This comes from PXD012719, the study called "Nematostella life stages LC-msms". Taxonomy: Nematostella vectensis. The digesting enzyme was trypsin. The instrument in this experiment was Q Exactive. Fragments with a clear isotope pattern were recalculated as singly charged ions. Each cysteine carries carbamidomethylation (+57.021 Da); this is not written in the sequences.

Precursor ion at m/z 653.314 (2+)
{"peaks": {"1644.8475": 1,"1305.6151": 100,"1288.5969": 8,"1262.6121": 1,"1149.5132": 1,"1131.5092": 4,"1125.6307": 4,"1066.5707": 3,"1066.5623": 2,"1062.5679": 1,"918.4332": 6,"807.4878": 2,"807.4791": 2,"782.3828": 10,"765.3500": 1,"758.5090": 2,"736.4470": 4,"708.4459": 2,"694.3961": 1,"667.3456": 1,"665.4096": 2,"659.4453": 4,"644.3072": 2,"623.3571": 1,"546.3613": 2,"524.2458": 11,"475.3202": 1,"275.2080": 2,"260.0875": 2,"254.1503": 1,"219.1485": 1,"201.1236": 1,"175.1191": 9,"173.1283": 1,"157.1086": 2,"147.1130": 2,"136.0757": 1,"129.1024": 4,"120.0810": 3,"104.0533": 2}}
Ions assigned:
y1 +R: 175.1191
y4 +SFD: 524.2458
y9: 1149.5132
b6: 782.3828
b9 +SFD: 1131.5092
y1-H2O: 157.1086
b6-NH3: 765.3500
p-H2O++: 644.3072
p: 1305.6151
imm(F): 120.0810
imm(Y): 136.0757
Leading candidate: RYTVFN(deam)SFDR
Probability correct: 70%
Neutral mass: 1304.613 Da